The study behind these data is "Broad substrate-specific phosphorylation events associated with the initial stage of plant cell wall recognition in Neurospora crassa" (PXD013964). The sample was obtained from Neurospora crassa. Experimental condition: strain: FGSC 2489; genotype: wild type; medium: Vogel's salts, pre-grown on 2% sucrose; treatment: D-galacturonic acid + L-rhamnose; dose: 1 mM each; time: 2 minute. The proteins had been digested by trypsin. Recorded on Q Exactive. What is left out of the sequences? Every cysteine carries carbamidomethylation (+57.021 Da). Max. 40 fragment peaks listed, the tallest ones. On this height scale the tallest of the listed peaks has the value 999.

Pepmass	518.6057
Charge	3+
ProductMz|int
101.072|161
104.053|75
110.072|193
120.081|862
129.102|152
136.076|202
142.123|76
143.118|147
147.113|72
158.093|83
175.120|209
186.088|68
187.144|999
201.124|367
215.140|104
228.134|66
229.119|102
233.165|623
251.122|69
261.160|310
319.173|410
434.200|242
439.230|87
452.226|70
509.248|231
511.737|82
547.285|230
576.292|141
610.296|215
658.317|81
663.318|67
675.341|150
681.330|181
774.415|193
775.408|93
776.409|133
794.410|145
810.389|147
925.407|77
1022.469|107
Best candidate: FLANNTVLATGGYGR (99%)
PTMs: none; Mass error: -2.9 ppm; Matched intensity: 47%; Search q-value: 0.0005; Source protein: Succinate dehydrogenase [ubiquinone] flavoprotein subunit, mitochondrial (tca-12, A7UWT5); Observed mass: 1552.795 Da; Stretches of unproven order: F1-L2, A3-V7, G12-G14
Peak annotations: 175.12 -> y1, 452.23 -> y4, 509.25 -> y5, 610.30 -> y6, 681.33 -> y7, 794.41 -> y8, 261.16 -> b2, 158.09 -> y1-NH3, 663.32 -> y7-H2O, 776.41 -> y8-H2O, 233.17 -> a2, 186.09 -> int(AN), 201.12 -> int(TV), 120.08 -> F immonium, 136.08 -> Y immonium